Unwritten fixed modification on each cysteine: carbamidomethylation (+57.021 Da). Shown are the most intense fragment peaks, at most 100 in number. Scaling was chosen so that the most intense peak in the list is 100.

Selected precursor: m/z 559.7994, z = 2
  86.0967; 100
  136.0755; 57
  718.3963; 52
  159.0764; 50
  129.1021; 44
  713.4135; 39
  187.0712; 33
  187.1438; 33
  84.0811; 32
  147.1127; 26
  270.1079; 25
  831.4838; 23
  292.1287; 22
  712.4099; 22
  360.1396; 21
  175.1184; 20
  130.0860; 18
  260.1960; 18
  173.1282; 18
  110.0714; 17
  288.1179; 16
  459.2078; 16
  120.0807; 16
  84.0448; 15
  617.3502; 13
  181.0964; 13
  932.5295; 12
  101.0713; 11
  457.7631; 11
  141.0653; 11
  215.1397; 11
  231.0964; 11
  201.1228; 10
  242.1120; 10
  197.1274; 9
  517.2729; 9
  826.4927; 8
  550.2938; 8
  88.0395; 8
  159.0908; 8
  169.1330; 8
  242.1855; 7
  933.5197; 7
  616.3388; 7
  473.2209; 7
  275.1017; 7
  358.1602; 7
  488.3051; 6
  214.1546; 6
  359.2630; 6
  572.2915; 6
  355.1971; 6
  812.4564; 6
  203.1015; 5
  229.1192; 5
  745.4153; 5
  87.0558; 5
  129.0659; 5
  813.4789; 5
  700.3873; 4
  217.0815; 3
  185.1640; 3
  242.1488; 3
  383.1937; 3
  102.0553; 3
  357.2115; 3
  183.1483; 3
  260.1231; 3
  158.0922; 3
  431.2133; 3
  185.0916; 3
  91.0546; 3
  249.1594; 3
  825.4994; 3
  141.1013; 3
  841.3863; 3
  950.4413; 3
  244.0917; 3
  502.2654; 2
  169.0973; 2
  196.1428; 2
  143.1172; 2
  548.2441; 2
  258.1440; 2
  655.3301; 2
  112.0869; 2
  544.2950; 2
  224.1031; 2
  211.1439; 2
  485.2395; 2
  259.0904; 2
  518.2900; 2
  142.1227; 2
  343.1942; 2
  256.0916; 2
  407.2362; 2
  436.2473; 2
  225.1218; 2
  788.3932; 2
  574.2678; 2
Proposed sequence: DATLTEEVIK - 0.99
Modified residues: none
Elemental formula: C48H83N11O19
Mass error: -2.2 ppm
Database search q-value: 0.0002
Species: Mytilus edulis
Order taken from the database: D1-A2
Matched peaks:
84.0448  imm E-H2O
84.0811  imm K-NH3
86.0967  imm L/I
88.0395  a1
102.0553  imm E
129.1021  y1-H2O
130.0860  y1-NH3
147.1127  y1
159.0764  a2
187.0712  b2
242.1855  y2-H2O
260.1231  a3
260.1960  y2
270.1079  b3-H2O
288.1179  b3
358.1602  internal-EEV
359.2630  y3
360.1396  internal-TEE
383.1937  b4-H2O
407.2362  y7-H2O 2+
457.7631  y8-H2O 2+
459.2078  internal-TEEV
473.2209  internal-LTEE
488.3051  y4
617.3502  y5
700.3873  y6-H2O
718.3963  y6
831.4838  y7
841.3863  b8-H2O
932.5295  y8

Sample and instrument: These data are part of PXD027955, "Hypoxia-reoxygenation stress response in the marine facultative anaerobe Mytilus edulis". Organism: Mytilus edulis. Sample conditions: material: digestive gland mitochondria; extract: phosphoprotein enrichment; treatment: normoxic control. The protease here was trypsin. Tandem mass spectra were obtained on Q Exactive.